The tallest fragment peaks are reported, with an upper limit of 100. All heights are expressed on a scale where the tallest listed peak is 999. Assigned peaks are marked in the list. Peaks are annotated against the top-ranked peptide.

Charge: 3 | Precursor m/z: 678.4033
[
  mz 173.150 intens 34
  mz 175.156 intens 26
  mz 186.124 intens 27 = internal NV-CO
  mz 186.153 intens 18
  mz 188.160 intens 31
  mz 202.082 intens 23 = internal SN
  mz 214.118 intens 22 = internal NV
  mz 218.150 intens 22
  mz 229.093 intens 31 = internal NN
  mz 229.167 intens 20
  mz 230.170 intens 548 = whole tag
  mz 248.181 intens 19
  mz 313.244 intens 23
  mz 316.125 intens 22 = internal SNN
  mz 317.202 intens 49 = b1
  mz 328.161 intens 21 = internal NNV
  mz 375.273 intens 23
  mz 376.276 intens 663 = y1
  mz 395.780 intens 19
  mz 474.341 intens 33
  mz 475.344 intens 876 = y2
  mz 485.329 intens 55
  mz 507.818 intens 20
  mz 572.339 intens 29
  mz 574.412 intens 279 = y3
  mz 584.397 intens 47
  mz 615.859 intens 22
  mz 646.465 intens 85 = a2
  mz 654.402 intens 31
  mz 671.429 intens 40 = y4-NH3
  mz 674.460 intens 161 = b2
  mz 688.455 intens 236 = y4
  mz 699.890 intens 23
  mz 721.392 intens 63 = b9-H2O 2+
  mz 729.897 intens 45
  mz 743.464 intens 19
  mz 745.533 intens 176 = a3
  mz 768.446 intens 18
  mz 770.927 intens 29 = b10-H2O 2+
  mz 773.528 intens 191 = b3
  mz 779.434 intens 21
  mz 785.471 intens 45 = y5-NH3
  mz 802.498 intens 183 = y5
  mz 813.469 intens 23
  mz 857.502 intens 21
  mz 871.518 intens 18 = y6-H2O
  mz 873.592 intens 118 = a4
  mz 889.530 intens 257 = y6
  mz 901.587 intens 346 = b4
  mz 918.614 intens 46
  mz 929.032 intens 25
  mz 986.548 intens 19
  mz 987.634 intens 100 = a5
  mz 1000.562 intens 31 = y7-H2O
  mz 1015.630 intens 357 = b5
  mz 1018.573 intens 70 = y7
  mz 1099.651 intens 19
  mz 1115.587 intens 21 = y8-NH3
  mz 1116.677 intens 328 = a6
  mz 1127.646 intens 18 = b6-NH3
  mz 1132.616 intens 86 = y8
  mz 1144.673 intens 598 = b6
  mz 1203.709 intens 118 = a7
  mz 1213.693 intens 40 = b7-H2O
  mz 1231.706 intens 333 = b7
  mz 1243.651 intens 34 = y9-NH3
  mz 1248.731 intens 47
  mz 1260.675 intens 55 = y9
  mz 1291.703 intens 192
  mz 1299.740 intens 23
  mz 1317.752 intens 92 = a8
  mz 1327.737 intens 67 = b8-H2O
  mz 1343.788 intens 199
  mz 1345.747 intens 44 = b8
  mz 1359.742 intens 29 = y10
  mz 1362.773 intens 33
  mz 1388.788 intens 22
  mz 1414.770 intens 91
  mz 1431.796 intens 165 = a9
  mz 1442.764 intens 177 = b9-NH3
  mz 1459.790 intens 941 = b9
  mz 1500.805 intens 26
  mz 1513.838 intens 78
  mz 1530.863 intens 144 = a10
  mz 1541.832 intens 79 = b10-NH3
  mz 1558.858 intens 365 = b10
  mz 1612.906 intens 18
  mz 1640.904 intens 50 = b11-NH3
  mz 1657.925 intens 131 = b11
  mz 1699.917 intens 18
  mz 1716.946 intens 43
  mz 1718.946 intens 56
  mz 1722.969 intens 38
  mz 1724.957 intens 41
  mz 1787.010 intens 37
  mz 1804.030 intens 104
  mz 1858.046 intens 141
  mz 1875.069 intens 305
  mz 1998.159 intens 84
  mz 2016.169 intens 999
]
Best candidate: [+229.1629]-SK[+229.1629]VQNESNNVVK[+229.1629] (confidence 99%)
PTMs: a TMT 6/10/11-plex tag on the N-terminus, a TMT 6/10/11-plex tag on K2 and a TMT 6/10/11-plex tag on K12 | Explained intensity: 73% | Backbone bonds with an ion: 11 of 11 | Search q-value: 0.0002

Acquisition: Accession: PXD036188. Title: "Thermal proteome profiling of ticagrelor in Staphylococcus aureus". The sample analysed here came from Staphylococcus aureus. Two-dimensional thermal proteome profiling (temperature and ticagrelor concentration) was used to find proteins whose stability or abundance changes when Staphylococcus aureus lysate or live cells are exposed to the antiplatelet drug ticagrelor. This was part of a study of drug combinations in Gram-positive bacteria, where ticagrelor synergised with cationic antibiotics. Sample conditions: tmt mix: ticagrelor doses and temperatures (2D thermal proteome profiling). Peptides were generated by digestion with trypsin. The instrument used was Q Exactive.